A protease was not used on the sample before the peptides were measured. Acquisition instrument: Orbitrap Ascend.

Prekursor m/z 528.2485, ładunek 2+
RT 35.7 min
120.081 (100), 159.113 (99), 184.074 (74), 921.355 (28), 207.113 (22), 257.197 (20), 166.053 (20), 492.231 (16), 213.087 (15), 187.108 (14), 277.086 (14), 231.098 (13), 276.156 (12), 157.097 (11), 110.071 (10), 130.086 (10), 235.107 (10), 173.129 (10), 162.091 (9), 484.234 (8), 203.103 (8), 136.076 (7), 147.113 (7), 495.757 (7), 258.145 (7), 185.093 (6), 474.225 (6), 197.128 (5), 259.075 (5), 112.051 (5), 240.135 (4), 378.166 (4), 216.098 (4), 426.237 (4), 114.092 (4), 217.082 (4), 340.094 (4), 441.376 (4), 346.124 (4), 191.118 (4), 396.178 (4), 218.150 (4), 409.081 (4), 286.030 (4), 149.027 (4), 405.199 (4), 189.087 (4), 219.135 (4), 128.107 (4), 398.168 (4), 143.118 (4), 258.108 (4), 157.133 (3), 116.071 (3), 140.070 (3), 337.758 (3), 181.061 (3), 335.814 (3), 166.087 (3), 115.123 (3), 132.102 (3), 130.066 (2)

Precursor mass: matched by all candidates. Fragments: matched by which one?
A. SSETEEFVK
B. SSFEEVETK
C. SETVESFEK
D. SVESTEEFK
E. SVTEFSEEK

(E)
Matched b and y ion counts: 1 for A, 1 for B, 3 for C, 2 for D and 5 for E.

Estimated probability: 98%
Fragment assignments: 120.081 -> F immonium, 130.086 -> y1-NH3, 147.113 -> y1, 159.113 -> a2, 187.108 -> b2, 258.145 -> y2-H2O, 276.156 -> y2, 346.124 -> int SEE, 378.166 -> int TEF, 405.199 -> y3, 474.225 -> y4-H2O, 492.231 -> y4